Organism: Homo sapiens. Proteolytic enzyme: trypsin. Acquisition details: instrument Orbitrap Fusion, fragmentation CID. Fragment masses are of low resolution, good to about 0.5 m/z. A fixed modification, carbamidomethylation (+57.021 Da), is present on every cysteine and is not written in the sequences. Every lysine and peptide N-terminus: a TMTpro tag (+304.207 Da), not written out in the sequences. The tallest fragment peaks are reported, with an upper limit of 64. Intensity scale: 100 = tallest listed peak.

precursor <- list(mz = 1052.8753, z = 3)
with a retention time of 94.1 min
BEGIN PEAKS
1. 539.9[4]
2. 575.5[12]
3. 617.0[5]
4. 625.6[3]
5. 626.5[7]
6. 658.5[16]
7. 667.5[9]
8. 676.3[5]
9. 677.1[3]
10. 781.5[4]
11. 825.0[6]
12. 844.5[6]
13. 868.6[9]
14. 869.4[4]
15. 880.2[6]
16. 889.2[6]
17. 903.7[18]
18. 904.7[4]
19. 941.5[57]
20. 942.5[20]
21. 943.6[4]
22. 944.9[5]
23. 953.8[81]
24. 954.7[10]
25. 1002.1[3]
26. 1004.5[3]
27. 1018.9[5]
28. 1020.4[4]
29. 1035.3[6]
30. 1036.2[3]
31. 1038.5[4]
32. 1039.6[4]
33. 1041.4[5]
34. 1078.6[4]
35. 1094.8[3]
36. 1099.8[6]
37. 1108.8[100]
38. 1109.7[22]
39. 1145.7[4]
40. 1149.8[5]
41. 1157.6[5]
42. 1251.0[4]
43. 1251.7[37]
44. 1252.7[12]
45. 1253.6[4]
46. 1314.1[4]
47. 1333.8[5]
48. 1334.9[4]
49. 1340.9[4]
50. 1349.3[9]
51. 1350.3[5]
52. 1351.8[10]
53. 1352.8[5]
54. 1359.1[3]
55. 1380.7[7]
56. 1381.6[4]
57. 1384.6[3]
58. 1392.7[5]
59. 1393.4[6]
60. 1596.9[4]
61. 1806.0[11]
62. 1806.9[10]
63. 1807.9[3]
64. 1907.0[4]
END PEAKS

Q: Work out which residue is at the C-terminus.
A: Arginine, symbol R.

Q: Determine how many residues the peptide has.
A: 28 residues in total.

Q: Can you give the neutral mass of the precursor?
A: 3155.604 Da, where the mass equals 3 times (m/z − 1.00728).

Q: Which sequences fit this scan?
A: HGGSPQPLATTPLSQEPVNPPSEASPTR
Confidence: 99%

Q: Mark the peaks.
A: y_8 = 844.5; y_9 = 941.5; y_12 = 1251.7; y_13 = 1380.7; y_17 = 1806.0; y_17++ = 903.7; y_18 = 1907.0; y_19++ = 1004.5; b_6 = 868.6; b_8 = 1078.6; b_8++ = 539.9; b_9 = 1149.8; b_9++ = 575.5; b_11 = 1351.8; b_13++ = 781.5; b_14++ = 825.0; b_15++ = 889.2; b_16++ = 953.8; b_17++ = 1002.1; b_19++ = 1108.8; b_25++ = 1392.7; y_10-NH3 = 1038.5; b_11-H2O = 1333.8; b_11-H2O++ = 667.5; b_15-H2O++ = 880.2; b_24++ or y_27-H2O++ = 1349.3; b_6 isotope = 869.4; y_9 isotope = 942.5; y_12 isotope = 1252.7; b_11-H2O isotope = 1334.9; b_11 isotope = 1352.8; y_13 isotope = 1381.6; y_17 isotope = 1806.9

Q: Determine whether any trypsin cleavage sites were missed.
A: No missed cleavages.

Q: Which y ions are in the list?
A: y8, y9, y12, y13, y17, y18 and y19.